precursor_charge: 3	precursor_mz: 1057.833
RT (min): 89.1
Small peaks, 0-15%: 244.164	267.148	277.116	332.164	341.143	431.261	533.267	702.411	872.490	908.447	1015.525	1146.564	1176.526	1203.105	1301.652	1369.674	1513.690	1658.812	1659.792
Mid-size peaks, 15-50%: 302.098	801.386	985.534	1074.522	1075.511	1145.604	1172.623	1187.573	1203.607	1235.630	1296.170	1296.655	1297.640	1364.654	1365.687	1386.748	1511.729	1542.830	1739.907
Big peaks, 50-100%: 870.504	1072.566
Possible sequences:
* DADMFWDFITLRPESTHQVMILFSDR with an M+1 precursor (0.35)
Observed mass: 3170.477 Da (M+1 peak)
What each peak is: 1659.792 (y14), 908.447 (y15++ +R), 1015.525 (y17++ +TL), 1145.604 (y19++ +FI), 1203.105 (y20++ +D), 1296.170 (y21++ +W), 1369.674 (y22++ +F), 302.098 (b3 +DAD), 1203.607 (y20++ isotope)

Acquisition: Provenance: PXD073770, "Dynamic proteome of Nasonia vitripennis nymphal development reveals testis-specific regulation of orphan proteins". The origin of the sample is Nasonia vitripennis. Digested with trypsin. Instrument used: Q Exactive HF.